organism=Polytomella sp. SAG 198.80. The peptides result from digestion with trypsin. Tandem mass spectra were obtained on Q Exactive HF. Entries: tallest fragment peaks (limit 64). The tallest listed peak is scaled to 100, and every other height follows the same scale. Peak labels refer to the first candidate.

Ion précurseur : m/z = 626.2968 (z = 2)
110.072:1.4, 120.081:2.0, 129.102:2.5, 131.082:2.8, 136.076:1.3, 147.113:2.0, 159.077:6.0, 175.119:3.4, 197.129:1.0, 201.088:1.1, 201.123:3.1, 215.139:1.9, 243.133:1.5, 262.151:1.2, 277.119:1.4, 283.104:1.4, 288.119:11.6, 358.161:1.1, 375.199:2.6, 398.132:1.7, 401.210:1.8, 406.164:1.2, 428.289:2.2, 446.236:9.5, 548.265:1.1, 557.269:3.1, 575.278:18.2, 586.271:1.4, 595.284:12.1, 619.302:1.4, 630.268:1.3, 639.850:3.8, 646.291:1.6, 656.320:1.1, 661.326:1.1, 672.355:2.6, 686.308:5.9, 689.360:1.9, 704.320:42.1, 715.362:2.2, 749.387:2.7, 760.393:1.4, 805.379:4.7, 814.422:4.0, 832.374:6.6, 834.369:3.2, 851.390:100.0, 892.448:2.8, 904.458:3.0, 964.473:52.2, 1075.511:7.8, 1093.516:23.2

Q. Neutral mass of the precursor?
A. Neutral mass = 2 × (m/z − 1.00728) = 1250.579 Da.

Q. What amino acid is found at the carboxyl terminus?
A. Arginine, symbol R.

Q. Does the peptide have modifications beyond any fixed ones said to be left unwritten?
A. None to report.

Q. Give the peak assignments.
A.
851.390 y(7)
964.473 y(8)
704.320 y(6)
1093.516 y(9)
575.278 y(5)
288.119 b(3)
446.236 y(4)
1075.511 y(9)-H2O
159.077 b(2)
686.308 y(6)-H2O
175.119 y(1)
834.369 y(7)-NH3
557.269 y(5)-H2O
131.082 a(2)
375.199 y(3)
120.081 imm(F)
215.139 internal EL-CO
243.133 internal EL
277.119 internal FE
406.164 internal FEE
201.088 internal AE

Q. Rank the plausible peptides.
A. SAELFEEAAER, secure